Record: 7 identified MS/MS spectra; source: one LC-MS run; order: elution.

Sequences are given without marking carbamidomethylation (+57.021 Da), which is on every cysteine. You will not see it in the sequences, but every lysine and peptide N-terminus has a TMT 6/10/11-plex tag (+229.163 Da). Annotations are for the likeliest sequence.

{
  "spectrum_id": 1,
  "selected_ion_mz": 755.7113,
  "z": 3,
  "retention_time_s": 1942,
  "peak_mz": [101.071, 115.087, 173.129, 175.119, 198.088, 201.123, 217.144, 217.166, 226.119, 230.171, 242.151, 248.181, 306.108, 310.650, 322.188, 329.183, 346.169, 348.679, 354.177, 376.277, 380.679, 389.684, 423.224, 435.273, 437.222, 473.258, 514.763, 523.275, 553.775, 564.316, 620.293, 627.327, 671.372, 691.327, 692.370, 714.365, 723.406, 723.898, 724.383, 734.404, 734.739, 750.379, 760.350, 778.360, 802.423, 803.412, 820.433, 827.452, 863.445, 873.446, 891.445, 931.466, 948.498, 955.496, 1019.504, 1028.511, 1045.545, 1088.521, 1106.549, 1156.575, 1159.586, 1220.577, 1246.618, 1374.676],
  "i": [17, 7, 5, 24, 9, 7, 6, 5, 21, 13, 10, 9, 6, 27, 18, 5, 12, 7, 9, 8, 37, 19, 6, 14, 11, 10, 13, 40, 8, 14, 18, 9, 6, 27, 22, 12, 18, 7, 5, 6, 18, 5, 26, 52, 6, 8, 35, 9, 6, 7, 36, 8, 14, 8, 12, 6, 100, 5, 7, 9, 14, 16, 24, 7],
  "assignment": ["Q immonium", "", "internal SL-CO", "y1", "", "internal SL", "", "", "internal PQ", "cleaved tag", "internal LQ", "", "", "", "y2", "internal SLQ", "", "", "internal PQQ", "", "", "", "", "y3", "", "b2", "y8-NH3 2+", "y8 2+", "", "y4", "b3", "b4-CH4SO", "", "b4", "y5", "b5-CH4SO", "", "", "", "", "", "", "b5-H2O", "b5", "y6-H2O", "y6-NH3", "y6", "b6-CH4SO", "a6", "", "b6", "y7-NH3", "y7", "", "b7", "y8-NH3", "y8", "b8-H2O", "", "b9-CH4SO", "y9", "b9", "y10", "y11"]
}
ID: ENM(+15.99)ASLQSNPQQQELFR, 99%

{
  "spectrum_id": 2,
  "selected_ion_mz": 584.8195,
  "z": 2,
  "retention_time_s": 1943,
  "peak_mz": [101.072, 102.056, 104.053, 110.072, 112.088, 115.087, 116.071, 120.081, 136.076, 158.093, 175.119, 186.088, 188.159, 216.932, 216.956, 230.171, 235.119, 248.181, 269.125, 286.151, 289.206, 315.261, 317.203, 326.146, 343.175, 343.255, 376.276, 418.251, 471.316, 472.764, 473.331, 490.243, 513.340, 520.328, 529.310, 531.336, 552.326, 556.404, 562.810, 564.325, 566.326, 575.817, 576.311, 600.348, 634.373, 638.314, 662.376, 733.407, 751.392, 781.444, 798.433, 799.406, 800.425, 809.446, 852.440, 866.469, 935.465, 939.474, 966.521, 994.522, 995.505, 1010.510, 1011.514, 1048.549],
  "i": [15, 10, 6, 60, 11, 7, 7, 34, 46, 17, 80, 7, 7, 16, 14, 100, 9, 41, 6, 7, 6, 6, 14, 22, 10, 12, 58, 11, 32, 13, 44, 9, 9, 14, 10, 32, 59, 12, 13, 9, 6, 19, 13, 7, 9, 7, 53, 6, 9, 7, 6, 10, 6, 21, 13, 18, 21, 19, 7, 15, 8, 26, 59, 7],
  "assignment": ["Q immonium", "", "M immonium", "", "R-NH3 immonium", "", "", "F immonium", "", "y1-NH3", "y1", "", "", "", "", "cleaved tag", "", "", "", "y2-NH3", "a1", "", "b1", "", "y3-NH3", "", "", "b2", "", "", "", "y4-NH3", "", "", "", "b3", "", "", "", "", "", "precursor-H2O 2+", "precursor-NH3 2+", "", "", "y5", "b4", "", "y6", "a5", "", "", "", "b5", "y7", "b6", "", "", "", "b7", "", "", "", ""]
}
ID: STLMFGQR, 90%

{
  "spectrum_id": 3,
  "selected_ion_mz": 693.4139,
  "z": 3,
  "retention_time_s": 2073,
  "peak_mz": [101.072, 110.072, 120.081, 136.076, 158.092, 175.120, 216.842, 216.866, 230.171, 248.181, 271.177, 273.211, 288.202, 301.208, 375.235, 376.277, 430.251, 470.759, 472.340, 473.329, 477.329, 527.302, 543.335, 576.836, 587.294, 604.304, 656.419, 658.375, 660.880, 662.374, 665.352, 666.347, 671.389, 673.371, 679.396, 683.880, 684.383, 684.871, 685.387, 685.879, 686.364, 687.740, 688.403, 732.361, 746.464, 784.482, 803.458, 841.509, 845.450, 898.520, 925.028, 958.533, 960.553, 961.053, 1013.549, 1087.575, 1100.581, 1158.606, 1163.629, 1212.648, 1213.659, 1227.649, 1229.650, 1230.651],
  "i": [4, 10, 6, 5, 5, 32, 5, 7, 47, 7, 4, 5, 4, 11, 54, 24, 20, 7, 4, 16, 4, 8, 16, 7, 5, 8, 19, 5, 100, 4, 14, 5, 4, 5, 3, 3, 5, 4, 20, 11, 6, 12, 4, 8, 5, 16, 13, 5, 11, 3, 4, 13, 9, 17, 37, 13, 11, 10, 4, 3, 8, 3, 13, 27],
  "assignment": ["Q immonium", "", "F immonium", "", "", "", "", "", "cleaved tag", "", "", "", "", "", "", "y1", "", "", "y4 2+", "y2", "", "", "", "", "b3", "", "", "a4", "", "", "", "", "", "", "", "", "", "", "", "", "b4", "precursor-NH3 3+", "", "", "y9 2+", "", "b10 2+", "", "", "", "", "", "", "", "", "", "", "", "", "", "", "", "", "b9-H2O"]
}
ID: NNEVSFSQIKPK, 90%
Looks chimeric with: AELLQGGDSLR/2 at m/z 694.39, with y1 175.120, y2 288.202, y3 375.235, b2 430.251, b3 543.335, y6 604.304, b4 656.419, y7 732.361, b5 784.482, y8 845.450, b7 898.520, y9 958.533, b8 1013.549, y10 1087.575, b9 1100.581, b10 1213.659

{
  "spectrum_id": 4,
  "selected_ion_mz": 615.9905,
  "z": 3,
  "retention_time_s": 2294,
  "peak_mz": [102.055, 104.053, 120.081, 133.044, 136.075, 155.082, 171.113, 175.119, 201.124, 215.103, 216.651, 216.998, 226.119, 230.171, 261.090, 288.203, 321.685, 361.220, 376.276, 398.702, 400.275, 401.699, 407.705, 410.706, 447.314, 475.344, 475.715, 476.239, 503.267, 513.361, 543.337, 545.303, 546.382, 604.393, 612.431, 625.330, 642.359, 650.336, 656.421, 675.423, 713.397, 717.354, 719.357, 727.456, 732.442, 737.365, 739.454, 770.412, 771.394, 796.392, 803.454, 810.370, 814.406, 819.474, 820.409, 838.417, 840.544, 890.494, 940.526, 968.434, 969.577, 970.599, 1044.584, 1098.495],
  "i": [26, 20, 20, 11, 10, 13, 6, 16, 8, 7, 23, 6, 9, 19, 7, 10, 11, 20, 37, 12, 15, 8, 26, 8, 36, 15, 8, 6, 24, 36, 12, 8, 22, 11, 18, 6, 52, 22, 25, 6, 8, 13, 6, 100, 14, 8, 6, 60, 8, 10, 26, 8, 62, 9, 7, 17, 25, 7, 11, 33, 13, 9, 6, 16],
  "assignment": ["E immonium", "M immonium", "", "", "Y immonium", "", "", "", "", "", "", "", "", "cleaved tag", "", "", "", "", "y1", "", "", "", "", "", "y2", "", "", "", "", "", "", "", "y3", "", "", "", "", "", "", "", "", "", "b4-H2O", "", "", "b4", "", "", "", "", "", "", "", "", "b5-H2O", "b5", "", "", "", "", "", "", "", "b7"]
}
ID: YSQETMEMAVAK, 99%

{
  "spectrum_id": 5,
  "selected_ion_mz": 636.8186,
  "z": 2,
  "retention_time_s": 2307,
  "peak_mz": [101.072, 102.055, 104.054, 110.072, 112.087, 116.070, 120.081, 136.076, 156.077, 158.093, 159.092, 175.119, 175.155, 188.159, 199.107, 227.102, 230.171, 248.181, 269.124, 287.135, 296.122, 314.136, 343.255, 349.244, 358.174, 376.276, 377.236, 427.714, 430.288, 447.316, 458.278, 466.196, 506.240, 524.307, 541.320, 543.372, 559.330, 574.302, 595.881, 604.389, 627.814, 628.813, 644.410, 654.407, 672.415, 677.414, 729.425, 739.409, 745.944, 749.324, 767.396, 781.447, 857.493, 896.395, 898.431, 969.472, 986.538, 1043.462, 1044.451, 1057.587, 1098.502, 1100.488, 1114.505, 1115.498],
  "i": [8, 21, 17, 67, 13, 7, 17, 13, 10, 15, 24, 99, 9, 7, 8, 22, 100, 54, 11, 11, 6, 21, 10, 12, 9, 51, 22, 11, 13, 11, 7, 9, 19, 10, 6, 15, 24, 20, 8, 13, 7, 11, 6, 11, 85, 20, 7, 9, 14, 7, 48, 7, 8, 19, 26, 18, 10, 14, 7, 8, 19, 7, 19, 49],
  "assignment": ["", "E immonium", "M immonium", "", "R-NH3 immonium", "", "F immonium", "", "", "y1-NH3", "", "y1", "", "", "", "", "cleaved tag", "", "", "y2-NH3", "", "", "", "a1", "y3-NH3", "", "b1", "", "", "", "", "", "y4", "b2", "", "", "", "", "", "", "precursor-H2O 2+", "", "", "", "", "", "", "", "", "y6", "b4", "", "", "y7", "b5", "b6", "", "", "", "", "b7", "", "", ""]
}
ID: FFNEMAER, 99%

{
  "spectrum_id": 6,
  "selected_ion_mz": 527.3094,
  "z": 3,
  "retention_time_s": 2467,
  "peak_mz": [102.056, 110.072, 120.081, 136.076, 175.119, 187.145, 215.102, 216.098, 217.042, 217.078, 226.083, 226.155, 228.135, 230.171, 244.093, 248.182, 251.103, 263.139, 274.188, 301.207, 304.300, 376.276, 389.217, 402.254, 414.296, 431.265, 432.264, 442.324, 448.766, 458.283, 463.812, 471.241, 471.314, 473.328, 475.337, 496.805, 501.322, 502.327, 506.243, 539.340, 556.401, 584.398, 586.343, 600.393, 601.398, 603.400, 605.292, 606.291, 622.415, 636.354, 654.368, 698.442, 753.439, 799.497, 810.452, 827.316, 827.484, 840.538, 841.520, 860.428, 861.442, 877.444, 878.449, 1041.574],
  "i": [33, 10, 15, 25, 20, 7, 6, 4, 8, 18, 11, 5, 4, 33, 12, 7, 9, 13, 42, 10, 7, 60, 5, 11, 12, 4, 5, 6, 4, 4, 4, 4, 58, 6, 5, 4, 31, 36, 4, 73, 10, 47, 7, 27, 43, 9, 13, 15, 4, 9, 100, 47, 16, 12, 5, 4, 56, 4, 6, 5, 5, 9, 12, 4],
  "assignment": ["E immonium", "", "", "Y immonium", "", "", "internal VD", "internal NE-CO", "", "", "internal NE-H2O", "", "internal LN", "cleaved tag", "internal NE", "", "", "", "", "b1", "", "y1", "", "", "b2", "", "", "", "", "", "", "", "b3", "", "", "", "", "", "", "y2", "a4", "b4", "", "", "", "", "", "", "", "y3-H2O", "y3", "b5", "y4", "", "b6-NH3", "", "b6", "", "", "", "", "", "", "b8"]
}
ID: ALGLNEVDYK, 99%

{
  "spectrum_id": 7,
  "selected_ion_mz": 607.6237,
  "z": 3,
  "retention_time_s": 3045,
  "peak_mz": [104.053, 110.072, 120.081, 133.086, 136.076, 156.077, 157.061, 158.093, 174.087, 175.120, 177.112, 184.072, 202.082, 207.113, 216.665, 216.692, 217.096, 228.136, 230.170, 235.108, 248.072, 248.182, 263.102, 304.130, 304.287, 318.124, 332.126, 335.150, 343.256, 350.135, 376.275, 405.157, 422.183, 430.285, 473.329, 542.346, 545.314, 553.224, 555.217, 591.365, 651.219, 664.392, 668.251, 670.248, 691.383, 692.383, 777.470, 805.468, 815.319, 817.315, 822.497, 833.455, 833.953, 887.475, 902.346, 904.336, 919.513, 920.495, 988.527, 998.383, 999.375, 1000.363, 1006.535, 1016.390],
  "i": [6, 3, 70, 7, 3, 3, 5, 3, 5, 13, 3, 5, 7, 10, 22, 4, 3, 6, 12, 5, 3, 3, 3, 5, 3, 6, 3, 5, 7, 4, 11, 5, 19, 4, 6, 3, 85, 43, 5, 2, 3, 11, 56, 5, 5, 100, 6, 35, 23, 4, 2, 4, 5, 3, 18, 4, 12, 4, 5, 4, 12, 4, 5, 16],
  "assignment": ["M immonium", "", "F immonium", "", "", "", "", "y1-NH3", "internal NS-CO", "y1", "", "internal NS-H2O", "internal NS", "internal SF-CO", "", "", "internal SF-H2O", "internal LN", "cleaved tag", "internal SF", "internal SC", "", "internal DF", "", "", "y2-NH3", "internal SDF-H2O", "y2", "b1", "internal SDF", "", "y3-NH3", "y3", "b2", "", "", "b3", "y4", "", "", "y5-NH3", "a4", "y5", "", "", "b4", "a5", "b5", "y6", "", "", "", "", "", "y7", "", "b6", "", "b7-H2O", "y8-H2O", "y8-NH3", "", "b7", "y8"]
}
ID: ISDFLNSFDMSCR, 99%

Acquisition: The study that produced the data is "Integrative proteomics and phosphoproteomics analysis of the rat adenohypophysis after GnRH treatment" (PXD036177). Sample organism: Rattus norvegicus. Experimental condition: material: adenohypophysis; multiplexed conditions: negative control and GnRH (gonadorelin) treated. Enzyme used for proteolysis: trypsin. Tandem mass spectra were obtained on Q Exactive HF by means of HCD fragmentation.